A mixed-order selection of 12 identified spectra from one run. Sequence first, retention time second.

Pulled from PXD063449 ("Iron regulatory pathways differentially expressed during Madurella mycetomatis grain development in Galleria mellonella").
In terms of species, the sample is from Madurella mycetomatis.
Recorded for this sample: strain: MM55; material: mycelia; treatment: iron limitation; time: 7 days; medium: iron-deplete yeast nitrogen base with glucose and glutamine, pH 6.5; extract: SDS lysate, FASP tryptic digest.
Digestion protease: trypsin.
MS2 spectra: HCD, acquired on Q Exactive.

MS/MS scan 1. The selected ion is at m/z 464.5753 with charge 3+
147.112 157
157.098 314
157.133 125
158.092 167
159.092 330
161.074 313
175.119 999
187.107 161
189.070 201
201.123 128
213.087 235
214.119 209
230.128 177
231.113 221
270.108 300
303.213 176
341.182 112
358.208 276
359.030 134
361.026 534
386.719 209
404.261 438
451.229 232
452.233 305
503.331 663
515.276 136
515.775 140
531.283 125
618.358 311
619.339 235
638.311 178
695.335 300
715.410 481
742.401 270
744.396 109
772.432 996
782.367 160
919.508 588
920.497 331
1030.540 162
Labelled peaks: {"175.119": "y1 +R", "303.213": "y2 +K", "404.261": "y3 +T", "503.331": "y4 +V", "618.358": "y5 +D", "715.410": "y6 +P", "358.208": "y6(2+)", "772.432": "y7 +G", "386.719": "y7(2+)", "919.508": "y8 +F", "157.098": "b2 +GV", "214.119": "b3 +G", "158.092": "y1-NH3", "1030.540": "y9-NH3", "515.276": "y9-H2O(2+)", "515.775": "y9-NH3(2+)", "161.074": "int GM-CO", "189.070": "int GM", "201.123": "int VT", "213.087": "int PD", "270.108": "int GPD"}
Suggested sequence: GVGMQFGPDVTKR
Certainty: almost certain
RT: 30.0 min

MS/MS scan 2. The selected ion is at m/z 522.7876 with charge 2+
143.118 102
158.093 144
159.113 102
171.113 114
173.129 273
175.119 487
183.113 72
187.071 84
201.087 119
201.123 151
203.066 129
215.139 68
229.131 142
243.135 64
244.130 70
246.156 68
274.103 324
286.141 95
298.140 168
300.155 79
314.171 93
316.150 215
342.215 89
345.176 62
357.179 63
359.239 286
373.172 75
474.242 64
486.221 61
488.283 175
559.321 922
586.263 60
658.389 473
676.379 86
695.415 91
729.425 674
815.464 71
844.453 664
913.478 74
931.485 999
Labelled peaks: {"175.119": "y1 +R", "246.156": "y2 +A", "359.239": "y3 +L", "488.283": "y4 +E", "559.321": "y5 +A", "658.389": "y6 +V", "729.425": "y7 +A", "844.453": "y8 +D", "931.485": "y9 +S", "201.123": "b2 +IS", "316.150": "b3 +D", "158.093": "y1-NH3", "229.131": "y2-NH3", "342.215": "y3-NH3", "913.478": "y9-H2O", "183.113": "b2-H2O", "298.140": "b3-H2O", "173.129": "a2", "143.118": "int AV-CO", "171.113": "int AV", "187.071": "int DA", "201.087": "int AE", "203.066": "int SD", "215.139": "int EL-CO", "243.135": "int EL", "274.103": "int SDA", "286.141": "int DAV", "300.155": "int VAE", "314.171": "int AEL", "357.179": "int DAVA", "373.172": "int SDAV"}
Suggested sequence: ISDAVAELAR
Certainty: almost certain
RT: 32.9 min

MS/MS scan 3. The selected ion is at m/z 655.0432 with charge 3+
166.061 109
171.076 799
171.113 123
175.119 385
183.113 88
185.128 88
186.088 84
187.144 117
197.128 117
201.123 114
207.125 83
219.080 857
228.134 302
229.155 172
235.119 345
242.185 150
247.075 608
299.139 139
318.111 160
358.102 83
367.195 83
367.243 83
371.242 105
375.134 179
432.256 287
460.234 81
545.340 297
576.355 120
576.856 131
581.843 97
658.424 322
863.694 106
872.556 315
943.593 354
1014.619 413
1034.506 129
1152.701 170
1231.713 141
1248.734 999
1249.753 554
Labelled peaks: {"175.119": "y1 +R", "432.256": "y4 +GSI", "545.340": "y5 +I", "658.424": "y6 +L", "872.556": "y8 +TI", "943.593": "y9 +A", "1248.734": "y12 +PHA", "247.075": "b2 +DM", "318.111": "b3 +A", "375.134": "b4 +G", "1231.713": "y12-NH3", "219.080": "a2", "171.113": "int IG", "183.113": "int SI-H2O", "201.123": "int SI", "207.125": "int PH-CO", "228.134": "int AGV", "235.119": "int PH", "242.185": "int LK"}
Suggested sequence: DMAGVLKPHAATILIGSIR
Certainty: almost certain
RT: 56.5 min

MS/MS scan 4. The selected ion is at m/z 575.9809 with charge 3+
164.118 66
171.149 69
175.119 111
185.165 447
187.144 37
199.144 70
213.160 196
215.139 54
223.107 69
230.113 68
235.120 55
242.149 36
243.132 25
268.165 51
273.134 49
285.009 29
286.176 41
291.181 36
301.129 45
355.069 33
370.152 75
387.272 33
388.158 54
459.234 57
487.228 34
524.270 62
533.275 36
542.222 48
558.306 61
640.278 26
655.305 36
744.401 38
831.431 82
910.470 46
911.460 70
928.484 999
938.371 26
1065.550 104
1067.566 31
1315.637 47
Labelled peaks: {"175.119": "y1 +R", "387.272": "y3 +LV", "744.401": "y6 +NNE", "831.431": "y7 +S", "928.484": "y8 +P", "1065.550": "y9 +H", "533.275": "y9(2+)", "1315.637": "y11 +SY", "213.160": "b2 +VI", "910.470": "y8-H2O", "911.460": "y8-NH3", "524.270": "y9-H2O(2+)", "185.165": "a2", "171.149": "int VV-CO", "199.144": "int VV", "215.139": "int EL-CO", "235.120": "int HP", "243.132": "int EL", "268.165": "int VVS-H2O", "273.134": "int YH-CO", "286.176": "int VVS", "301.129": "int YH", "370.152": "int SYH-H2O", "388.158": "int SYH", "487.228": "int VSYH", "542.222": "int PSNNE", "655.305": "int PSNNEL"}
Suggested sequence: VIVVSYHPSNNELVR
Certainty: almost certain
RT: 34.2 min

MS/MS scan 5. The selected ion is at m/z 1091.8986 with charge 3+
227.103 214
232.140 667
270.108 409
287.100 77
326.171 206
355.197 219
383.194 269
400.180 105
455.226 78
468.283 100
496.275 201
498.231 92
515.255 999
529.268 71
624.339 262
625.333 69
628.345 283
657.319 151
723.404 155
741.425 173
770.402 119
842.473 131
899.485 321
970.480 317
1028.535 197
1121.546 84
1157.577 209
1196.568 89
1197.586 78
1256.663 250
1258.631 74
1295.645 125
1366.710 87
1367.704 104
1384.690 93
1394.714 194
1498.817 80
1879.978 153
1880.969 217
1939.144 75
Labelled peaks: {"232.140": "y2 +GR", "515.255": "y5 +PAD", "628.345": "y6 +I", "741.425": "y7 +I", "842.473": "y8 +T", "899.485": "y9 +G", "1028.535": "y10 +E", "1157.577": "y11 +E", "1384.690": "y13 +QV", "1879.978": "y18", "287.100": "b3 +DGN", "400.180": "b4 +L", "657.319": "b6 +KE", "770.402": "b7 +I", "970.480": "b9 +EA", "1196.568": "b11 +PE", "1295.645": "b12 +V", "1394.714": "b13 +V", "498.231": "y5-NH3", "1258.631": "b24-NH3(2+)", "1366.710": "a13", "227.103": "int PE", "270.108": "int PGD", "326.171": "int PEV", "383.194": "int PGDI", "496.275": "int PGDIL", "1367.704": "a13 M+1", "1880.969": "y18 M+1"}
Suggested sequence: DGNLKEIEAPEVVPGDILQVEEGTIIPADGR
Certainty: almost certain
RT: 83.0 min

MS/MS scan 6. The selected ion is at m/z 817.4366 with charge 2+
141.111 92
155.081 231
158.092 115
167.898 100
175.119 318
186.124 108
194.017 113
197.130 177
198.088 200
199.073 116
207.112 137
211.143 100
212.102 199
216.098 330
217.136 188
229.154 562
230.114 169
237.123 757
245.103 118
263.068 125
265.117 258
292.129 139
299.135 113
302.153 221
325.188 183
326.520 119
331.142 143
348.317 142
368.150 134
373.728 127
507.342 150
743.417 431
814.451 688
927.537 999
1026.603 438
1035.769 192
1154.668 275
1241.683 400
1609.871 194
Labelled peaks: {"175.119": "y1 +R", "743.417": "y7", "814.451": "y8 +A", "927.537": "y9 +L", "1026.603": "y10 +V", "1154.668": "y11 +Q", "1241.683": "y12 +S", "265.117": "b2 +TY", "158.092": "y1-NH3", "237.123": "a2", "198.088": "int QS-H2O", "216.098": "int QS", "292.129": "int YQ"}
Suggested sequence: TYQSQVLANAQALAR
Certainty: almost certain
RT: 49.2 min

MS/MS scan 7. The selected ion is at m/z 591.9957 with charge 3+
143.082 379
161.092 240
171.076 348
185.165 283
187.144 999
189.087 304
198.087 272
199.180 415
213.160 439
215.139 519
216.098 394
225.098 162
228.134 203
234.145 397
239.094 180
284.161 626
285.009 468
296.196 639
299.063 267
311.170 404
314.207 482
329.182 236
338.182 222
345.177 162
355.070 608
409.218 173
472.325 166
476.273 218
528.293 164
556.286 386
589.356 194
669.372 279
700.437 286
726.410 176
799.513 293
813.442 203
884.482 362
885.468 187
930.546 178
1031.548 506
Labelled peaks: {"234.145": "y2 +SK", "476.273": "y4 +IE", "589.356": "y5 +L", "726.410": "y6 +H", "813.442": "y7 +S", "884.482": "y8 +A", "1031.548": "y9 +F", "189.087": "b2 +ST", "345.177": "y3-H2O", "171.076": "b2-H2O", "284.161": "b3-H2O", "161.092": "a2", "311.170": "int INT-H2O", "329.182": "int INT", "338.182": "int SHL", "409.218": "int ASHL"}
Suggested sequence: STLINTIFASHLIESK
Certainty: almost certain
RT: 65.6 min

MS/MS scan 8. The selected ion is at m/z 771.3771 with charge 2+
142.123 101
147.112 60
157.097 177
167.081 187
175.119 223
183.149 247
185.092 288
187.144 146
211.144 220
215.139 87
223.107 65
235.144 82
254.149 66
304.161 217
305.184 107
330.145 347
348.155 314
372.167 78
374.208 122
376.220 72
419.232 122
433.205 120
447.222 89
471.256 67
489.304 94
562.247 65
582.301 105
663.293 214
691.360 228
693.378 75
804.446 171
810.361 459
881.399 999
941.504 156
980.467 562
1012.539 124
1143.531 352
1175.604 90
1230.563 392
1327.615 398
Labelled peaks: {"175.119": "y1 +R", "304.161": "y2 +E", "433.205": "y3 +E", "562.247": "y4 +E", "663.293": "y5 +T", "810.361": "y6 +F", "881.399": "y7 +A", "980.467": "y8 +V", "1143.531": "y9 +Y", "1230.563": "y10 +S", "1327.615": "y11 +P", "215.139": "b2 +IT", "187.144": "a2", "167.081": "int PS-H2O", "185.092": "int PS", "330.145": "int PSY-H2O", "348.155": "int PSY", "447.222": "int PSYV"}
Suggested sequence: ITPSYVAFTEEER
Certainty: almost certain
Looks chimeric with: GVPLYAHISDLAGTK (2+), giving y1 147.112, b2 157.097, b3 254.149, y3 305.184, y4 376.220, y5 489.304, y7 691.360, y8 804.446, y9 941.504, y10 1012.539, y11 1175.604
RT: 45.4 min

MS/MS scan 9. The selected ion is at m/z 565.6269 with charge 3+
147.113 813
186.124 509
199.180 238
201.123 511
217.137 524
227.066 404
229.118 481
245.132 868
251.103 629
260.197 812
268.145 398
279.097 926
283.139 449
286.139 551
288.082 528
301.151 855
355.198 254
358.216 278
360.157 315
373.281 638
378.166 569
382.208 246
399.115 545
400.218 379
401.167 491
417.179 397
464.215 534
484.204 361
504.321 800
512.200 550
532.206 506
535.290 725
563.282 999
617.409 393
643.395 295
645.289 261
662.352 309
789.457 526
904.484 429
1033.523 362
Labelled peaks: {"147.113": "y1 +K", "260.197": "y2 +I", "373.281": "y3 +L", "504.321": "y4 +M", "617.409": "y5 +I", "789.457": "y7 +GD", "904.484": "y8 +D", "1033.523": "y9 +E", "186.124": "b2 +GK", "301.151": "b3 +D", "464.215": "b4 +Y", "563.282": "b5 +V", "662.352": "b6 +V", "283.139": "b3-H2O", "535.290": "a5", "201.123": "int VE-CO", "217.137": "int IM-CO", "229.118": "int VE", "245.132": "int IM", "251.103": "int DY-CO", "279.097": "int DY", "286.139": "int GDI", "288.082": "int DGD", "358.216": "int IML", "360.157": "int DIM", "378.166": "int DYV", "401.167": "int VEDG", "417.179": "int GDIM"}
Suggested sequence: GKDYVVEDGDIMLIK
Certainty: almost certain
RT: 48.6 min

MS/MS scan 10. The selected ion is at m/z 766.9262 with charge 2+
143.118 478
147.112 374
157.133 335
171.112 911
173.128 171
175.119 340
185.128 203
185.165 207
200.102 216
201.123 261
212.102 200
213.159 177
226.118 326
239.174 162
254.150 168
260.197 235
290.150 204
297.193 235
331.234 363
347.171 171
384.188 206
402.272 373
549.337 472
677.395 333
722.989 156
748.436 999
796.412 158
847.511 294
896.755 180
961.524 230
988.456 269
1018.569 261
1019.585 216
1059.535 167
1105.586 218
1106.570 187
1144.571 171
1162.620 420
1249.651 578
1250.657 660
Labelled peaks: {"147.112": "y1 +K", "260.197": "y2 +L", "331.234": "y3 +A", "402.272": "y4 +A", "549.337": "y5 +F", "677.395": "y6 +Q", "748.436": "y7 +A", "847.511": "y8 +V", "1018.569": "y10 +GN", "1105.586": "y11 +S", "1162.620": "y12 +G", "1249.651": "y13 +S", "171.112": "b2 +VA", "143.118": "a2", "157.133": "int AI-CO", "173.128": "int IS-CO", "185.128": "int AI", "200.102": "int AQ", "201.123": "int IS", "290.150": "int FAA", "347.171": "int AQF", "1250.657": "y13 M+1"}
Suggested sequence: VAISGSGNVAQFAALK
Certainty: almost certain
RT: 49.2 min

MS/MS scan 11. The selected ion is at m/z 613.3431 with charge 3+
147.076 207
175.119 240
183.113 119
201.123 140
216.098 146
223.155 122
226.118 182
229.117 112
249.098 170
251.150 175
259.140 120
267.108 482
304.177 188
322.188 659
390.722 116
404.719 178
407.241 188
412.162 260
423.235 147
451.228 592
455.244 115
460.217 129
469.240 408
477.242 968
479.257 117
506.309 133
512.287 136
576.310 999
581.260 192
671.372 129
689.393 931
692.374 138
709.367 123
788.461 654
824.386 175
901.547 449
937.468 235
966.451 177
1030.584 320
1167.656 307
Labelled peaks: {"175.119": "y1 +R", "477.242": "y5", "576.310": "y6 +V", "689.393": "y7 +L", "788.461": "y8 +V", "901.547": "y9 +I", "1030.584": "y10 +E", "1167.656": "y11 +H", "229.117": "b2 +ID", "671.372": "b6", "404.719": "b7(2+) +H", "937.468": "b8 +E", "469.240": "b8(2+)", "259.140": "y2-NH3", "460.217": "y5-NH3", "201.123": "a2", "216.098": "int SQ", "249.098": "int HE-H2O", "267.108": "int HE"}
Suggested sequence: IDKSQVHEIVLVGGSTR
Certainty: almost certain
RT: 29.1 min

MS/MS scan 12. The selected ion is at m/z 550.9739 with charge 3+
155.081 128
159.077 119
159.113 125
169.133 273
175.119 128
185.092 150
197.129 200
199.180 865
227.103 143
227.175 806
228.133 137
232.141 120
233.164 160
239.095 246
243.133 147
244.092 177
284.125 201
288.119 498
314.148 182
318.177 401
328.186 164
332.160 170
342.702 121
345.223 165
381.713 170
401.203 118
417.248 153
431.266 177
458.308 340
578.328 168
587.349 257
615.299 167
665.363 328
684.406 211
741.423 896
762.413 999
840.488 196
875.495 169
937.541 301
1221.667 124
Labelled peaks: {"175.119": "y1 +R", "232.141": "y2 +G", "345.223": "y3 +L", "458.308": "y4 +L", "587.349": "y5 +E", "684.406": "y6 +P", "342.702": "y6(2+)", "741.423": "y7 +G", "840.488": "y8 +V", "937.541": "y9 +P", "159.077": "b2 +TG", "288.119": "b3 +E", "401.203": "b4 +I", "615.299": "b6 +VD", "284.125": "int GPE", "328.186": "int IVD"}
Suggested sequence: TGEIVDVPVGPELLGR
Certainty: almost certain
Looks chimeric with: LLIPSFLGGGK (2+), giving b2 227.175, y4 318.177, y6 578.328, y7 665.363, y8 762.413, y9 875.495
RT: 69.7 min